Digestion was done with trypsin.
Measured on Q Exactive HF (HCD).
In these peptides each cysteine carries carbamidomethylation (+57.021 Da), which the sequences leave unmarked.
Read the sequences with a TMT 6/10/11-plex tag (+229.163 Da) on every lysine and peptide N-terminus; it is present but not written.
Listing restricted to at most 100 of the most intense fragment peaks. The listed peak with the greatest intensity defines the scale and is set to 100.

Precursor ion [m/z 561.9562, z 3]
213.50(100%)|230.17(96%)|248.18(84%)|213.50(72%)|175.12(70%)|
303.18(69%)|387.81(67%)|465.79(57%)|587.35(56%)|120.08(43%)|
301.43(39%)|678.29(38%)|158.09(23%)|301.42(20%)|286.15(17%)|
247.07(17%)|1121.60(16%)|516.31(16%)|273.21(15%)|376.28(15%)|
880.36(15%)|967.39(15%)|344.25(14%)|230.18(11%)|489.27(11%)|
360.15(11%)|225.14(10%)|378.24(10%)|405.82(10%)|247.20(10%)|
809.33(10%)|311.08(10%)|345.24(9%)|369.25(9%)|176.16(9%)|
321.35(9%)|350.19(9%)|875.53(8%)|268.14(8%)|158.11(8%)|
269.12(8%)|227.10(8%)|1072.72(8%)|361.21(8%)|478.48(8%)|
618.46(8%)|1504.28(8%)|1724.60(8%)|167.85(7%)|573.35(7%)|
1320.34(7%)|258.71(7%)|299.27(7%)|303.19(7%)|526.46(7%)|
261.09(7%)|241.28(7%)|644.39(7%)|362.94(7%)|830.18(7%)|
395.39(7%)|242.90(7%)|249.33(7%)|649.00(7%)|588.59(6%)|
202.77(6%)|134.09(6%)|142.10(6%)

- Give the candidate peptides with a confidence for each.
  RFALSAMDMEQR
Match probability: 99%
Close rivals: nothing close

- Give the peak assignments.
  - y1, 175.12
- y2, 303.18
- y5, 678.29
- y6, 809.33
- y7, 880.36
- y8, 967.39
- b6, 875.53
- b8, 1121.60
- y1-NH3, 158.09
- y2-NH3, 286.15
- b2-NH3, 516.31
- b3-NH3, 587.35
- imm. F, 120.08
- intact tag, 230.17

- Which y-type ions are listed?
  y1, y2, y5, y6, y7 and y8.